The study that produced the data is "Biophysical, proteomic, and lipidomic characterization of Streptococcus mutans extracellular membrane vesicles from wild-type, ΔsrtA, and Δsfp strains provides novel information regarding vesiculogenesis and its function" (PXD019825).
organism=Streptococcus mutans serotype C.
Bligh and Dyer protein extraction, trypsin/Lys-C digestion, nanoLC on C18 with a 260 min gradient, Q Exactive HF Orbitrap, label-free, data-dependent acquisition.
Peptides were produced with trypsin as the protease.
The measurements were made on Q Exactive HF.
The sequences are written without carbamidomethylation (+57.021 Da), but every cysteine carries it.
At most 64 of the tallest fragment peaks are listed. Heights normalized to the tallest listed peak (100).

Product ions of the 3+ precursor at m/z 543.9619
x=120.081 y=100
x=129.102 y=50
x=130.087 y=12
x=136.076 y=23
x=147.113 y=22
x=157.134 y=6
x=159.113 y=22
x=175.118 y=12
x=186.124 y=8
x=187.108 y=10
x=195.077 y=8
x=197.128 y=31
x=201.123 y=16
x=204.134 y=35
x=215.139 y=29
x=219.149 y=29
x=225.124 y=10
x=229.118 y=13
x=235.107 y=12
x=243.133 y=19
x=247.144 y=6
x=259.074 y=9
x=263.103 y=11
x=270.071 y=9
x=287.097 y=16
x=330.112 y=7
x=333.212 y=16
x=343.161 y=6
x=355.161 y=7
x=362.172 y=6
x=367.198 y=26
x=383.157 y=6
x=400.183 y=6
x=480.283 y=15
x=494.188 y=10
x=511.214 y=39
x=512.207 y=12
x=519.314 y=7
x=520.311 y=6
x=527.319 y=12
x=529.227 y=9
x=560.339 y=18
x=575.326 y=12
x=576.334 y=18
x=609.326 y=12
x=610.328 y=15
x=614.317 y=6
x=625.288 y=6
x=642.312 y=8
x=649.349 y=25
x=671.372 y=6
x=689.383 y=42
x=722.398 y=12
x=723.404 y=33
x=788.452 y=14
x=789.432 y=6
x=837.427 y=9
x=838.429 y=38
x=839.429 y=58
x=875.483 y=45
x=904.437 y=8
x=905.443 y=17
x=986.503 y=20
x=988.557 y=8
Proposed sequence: EIGNDLLSVENLSVK - 99%
Share of listed intensity explained: 35%
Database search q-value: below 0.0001
From protein: ATP-binding cassette domain-containing protein (IGS65_007565, A0AAX1K2G8)
Interpreted peaks: y1-H2O = 129.10, y1-NH3 = 130.09, y1 = 147.11, a2 = 215.14, b2-H2O = 225.12, b2 = 243.13, GND internal = 287.10, y3 = 333.21, NDL internal = 343.16, IGND internal = 400.18, b5-H2O = 511.21, b5-NH3 = 512.21, b5 = 529.23, y5 = 560.34, a6 = 614.32, b6-NH3 = 625.29, b6 = 642.31, y6-H2O = 671.37, y6 = 689.38, y7 = 788.45, y8 = 875.48, y9 = 988.56
Likely also present: KLGIDFDDLELYGK [z=3] - y2 = 204.13, y3 = 367.20, y4 = 480.28, b5 = 527.32, y5 = 609.33, b8 = 904.44